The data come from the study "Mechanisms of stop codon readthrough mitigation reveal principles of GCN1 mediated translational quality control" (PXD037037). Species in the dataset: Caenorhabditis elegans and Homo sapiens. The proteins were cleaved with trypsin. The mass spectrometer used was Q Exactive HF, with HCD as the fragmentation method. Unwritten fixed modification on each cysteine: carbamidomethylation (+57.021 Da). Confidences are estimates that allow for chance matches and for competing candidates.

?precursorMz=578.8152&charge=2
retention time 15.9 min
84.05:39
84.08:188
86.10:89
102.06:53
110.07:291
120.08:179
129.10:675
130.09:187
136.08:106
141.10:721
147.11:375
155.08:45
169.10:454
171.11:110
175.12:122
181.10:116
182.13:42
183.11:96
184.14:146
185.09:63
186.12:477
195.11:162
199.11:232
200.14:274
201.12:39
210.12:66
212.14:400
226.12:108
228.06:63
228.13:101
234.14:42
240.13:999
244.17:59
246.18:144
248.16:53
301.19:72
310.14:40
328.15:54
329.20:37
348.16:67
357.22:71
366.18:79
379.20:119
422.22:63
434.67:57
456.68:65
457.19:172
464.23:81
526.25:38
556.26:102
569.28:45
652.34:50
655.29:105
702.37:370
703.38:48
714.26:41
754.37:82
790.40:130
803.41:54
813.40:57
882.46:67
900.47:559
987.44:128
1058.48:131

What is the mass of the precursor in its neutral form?
(m/z − 1.00728) × 2 = 1155.616 Da.

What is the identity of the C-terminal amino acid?
K = lysine.

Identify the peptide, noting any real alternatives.
GAKPTPTEEVK (confidence 0.99)

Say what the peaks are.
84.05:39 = E-H2O immonium
84.08:188 = K-NH3 immonium
86.10:89 = ?
102.06:53 = E immonium
110.07:291 = ?
120.08:179 = ?
129.10:675 = y1-H2O
130.09:187 = y1-NH3
136.08:106 = ?
141.10:721 = ?
147.11:375 = y1
155.08:45 = ?
169.10:454 = ?
171.11:110 = ?
175.12:122 = ?
181.10:116 = ?
182.13:42 = ?
183.11:96 = ?
184.14:146 = ?
185.09:63 = ?
186.12:477 = ?
195.11:162 = ?
199.11:232 = ?
200.14:274 = ?
201.12:39 = ?
210.12:66 = ?
212.14:400 = ?
226.12:108 = ?
228.06:63 = ?
228.13:101 = b5(2+)
234.14:42 = ?
240.13:999 = b3-NH3
244.17:59 = ?
246.18:144 = y2
248.16:53 = ?
301.19:72 = ?
310.14:40 = int. PTE-H2O
328.15:54 = int. PTE
329.20:37 = ?
348.16:67 = ?
357.22:71 = ?
366.18:79 = ?
379.20:119 = ?
422.22:63 = ?
434.67:57 = ?
456.68:65 = ?
457.19:172 = int. PTEE
464.23:81 = ?
526.25:38 = int. PTPTE
556.26:102 = int. PTEEV
569.28:45 = ?
652.34:50 = ?
655.29:105 = int. PTPTEE
702.37:370 = y6
703.38:48 = ?
714.26:41 = ?
754.37:82 = ?
790.40:130 = ?
803.41:54 = y7
813.40:57 = ?
882.46:67 = y8-H2O
900.47:559 = y8
987.44:128 = ?
1058.48:131 = ?

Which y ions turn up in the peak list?
y1, y2, y6, y7 and y8.